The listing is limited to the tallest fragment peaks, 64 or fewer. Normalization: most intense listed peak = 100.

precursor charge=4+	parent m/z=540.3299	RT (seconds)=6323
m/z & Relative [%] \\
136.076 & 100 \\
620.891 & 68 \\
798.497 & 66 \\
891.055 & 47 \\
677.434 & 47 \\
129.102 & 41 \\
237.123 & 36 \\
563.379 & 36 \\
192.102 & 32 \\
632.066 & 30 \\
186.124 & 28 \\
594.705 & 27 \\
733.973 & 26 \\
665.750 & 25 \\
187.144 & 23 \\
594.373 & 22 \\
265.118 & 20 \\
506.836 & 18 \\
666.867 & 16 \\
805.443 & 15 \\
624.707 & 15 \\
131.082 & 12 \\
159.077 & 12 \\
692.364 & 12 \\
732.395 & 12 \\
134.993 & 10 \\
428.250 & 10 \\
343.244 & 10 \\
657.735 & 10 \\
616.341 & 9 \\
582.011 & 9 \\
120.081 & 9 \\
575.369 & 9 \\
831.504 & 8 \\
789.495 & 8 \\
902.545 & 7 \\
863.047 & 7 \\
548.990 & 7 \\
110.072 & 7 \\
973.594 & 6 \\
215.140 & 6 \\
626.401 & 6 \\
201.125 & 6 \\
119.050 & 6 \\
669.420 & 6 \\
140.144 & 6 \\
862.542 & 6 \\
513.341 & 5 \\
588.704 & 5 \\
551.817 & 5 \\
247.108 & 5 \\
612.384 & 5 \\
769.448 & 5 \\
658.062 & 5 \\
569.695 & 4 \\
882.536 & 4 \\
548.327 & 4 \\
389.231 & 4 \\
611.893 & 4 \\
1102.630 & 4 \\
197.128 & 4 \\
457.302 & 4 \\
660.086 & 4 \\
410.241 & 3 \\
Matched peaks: 343.244 y5^2 | 457.302 y7^2 | 506.836 y8^2 | 563.379 y9^2 | 620.891 y10^2 | 677.434 y11^2 | 733.973 y12^2 | 798.497 y13^2 | 862.542 y14^2 | 575.369 y14^3 | 891.055 y15^2 | 594.373 y15^3 | 632.066 y16^3 | 665.750 y17^3 | 265.118 b2 | 692.364 b6 | 805.443 b7 | 611.893 y10-H2O^2 | 612.384 y10-NH3^2 | 789.495 y13-H2O^2 | 882.536 y15-NH3^2 | 247.108 b2-H2O | 237.123 a2 | 186.124 internal GK | 187.144 internal TI-CO | 197.128 internal TI-H2O | 215.140 internal TI | 428.250 internal IGKE | 136.076 imm Y | 594.705 y15^3 13C | 863.047 y14^2 13C
Top hit: YTIGKEIIDLVLDRIRKL
Posterior probability: 99%
Alternatives: none found
Mods: none | Calculated mass: 2157.2885 Da | Precursor mass error: +0.9 ppm | Share of listed intensity explained: 71% | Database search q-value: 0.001

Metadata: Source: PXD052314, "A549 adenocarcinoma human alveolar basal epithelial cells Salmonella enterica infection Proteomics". Organisms in this study: Escherichia coli and Homo sapiens. Recorded for this sample: strain: A549; material: cells. Enzyme: none (no digestion step). Fragment spectra were generated by HCD and measured on Orbitrap Exploris 480.